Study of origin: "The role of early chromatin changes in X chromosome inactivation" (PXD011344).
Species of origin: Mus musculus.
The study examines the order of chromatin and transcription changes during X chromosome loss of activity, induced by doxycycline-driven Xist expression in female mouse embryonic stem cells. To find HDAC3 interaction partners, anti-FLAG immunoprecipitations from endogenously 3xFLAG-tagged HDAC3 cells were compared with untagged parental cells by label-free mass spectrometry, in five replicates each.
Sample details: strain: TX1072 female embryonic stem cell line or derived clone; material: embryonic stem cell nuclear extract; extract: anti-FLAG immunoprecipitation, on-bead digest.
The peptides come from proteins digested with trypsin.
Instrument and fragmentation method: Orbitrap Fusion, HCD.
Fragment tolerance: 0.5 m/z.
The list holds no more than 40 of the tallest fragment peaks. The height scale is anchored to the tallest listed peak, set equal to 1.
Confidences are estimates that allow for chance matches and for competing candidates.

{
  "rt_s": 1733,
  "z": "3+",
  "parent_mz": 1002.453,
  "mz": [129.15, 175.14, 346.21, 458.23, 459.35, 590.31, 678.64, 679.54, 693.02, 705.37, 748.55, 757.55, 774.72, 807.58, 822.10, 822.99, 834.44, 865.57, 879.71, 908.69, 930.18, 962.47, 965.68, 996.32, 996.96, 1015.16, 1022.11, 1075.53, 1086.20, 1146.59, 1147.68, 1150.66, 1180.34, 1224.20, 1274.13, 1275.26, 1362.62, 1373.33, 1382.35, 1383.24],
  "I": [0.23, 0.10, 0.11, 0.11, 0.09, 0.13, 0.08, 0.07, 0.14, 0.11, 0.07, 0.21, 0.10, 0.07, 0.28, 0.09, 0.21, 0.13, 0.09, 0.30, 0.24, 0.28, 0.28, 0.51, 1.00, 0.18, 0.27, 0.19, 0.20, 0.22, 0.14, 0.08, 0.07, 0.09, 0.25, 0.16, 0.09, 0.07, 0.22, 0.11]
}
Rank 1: KLTDTSKDDENHEESEALQEDMLGNR with an M+1 precursor (fairly high)
Modifications: none
Chemical formula: C120H194N36O52S
Intensity explained: 62%
Backbone bonds with an ion: 16 of 25
Protein match: Cell division cycle and apoptosis regulator protein 1 (Ccar1, Q8CH18)
Residues: 974-999
Organism: Mus musculus
Peaks accounted for:
p-H2O+++ 996.32
b14++ 822.10
y8 962.47
b17++ 965.68
b18++ 1022.11
b16++ 930.18
y10 1146.59
y24++ 1382.35
y7 834.44
b13++ 757.55
b19++ 1086.20
y9 1075.53
b12++ 693.02
y10 isotope 1147.68
y5 590.31
b15++ 865.57
y3 346.21
b4 458.23
y6 705.37
y1 175.14
y15++ 879.71
y12 1362.62
b20++ 1150.66
b13-H2O++ 748.55
y24-H2O++ 1373.33
y20++ 1180.34